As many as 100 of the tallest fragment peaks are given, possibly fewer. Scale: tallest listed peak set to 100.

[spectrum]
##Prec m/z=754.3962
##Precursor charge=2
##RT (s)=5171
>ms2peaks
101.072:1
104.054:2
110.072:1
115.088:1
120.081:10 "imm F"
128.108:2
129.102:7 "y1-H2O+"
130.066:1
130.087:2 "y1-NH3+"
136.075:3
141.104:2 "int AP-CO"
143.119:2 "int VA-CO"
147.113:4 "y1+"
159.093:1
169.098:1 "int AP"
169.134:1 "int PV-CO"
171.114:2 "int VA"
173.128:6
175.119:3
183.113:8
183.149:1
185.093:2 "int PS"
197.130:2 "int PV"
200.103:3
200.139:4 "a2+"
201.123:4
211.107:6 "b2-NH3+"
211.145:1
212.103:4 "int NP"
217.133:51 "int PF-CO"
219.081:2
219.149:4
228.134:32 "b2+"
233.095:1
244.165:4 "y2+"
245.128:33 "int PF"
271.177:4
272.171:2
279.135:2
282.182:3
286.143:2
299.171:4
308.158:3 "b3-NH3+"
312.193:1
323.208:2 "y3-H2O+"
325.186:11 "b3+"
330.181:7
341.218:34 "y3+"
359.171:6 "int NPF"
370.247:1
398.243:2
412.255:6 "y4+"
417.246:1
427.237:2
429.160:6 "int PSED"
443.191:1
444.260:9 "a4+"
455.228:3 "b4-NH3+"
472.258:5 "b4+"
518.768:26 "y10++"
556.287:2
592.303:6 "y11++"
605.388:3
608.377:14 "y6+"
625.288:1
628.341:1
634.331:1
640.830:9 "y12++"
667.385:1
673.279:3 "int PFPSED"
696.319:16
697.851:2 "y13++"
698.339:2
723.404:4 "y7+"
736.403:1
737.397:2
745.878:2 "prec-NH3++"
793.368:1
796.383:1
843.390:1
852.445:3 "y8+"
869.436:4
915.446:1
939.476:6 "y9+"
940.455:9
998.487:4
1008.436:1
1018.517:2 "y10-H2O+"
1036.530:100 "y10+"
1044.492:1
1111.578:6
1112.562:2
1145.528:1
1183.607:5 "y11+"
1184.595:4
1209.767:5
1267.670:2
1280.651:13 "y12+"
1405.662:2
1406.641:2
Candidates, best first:
1) LNPFPSEDPVAPPK (very strong)
Molecular formula: C70H106N16O21
Error: +4.0 ppm
Share of listed intensity explained: 74%
Bonds covered: 12 of 13
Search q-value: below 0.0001
Order not shown by the fragments: P9-V10
Probably mixed in: GALGVLESDHLLER, charge 2, m/z 754.91; its peaks: y1+ at 175.119, b4+ at 299.171, b5+ at 398.243, y3+ at 417.246, y5+ at 667.385, y8+ at 998.487, y9+ at 1111.578, y11+ at 1267.670

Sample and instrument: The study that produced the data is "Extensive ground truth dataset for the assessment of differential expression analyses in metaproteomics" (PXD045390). Digested with trypsin. MS/MS on Orbitrap Exploris 480, fragmentation by HCD.